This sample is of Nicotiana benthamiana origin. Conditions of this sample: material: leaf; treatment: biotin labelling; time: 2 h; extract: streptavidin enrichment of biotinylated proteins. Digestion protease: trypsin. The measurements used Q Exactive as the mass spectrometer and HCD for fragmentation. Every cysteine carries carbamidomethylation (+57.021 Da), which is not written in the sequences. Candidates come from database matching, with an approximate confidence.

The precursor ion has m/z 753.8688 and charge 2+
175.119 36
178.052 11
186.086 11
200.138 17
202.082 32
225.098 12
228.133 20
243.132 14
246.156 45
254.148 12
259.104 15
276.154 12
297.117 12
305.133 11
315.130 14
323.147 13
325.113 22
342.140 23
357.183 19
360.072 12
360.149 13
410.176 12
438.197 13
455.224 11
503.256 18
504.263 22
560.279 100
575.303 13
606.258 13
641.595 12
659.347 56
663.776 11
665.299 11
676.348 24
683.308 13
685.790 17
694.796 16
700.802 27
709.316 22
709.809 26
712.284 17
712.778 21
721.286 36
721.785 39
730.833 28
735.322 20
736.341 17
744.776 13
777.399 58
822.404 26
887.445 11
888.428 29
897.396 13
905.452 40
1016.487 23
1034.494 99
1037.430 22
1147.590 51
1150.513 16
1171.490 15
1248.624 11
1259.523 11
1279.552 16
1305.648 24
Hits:
1. SNGTLEQTTADLEK	99%
PTMs: none
Elemental formula: C61H103N17O27
Intensity explained: 35%
Bonds covered: 10 of 13
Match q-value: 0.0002
Measured neutral mass: 1505.723 Da
Annotation: 276.154 = y2 +EK, 504.263 = y4 +DL, 575.303 = y5 +A, 676.348 = y6 +T, 777.399 = y7 +T, 905.452 = y8 +Q, 1034.494 = y9 +E, 1147.590 = y10 +L, 1248.624 = y11 +T, 1305.648 = y12 +G, 202.082 = b2 +SN, 259.104 = b3 +G, 360.149 = b4 +T, 887.445 = y8-H2O, 888.428 = y8-NH3, 1016.487 = y9-H2O, 342.140 = b4-H2O, 455.224 = b5-H2O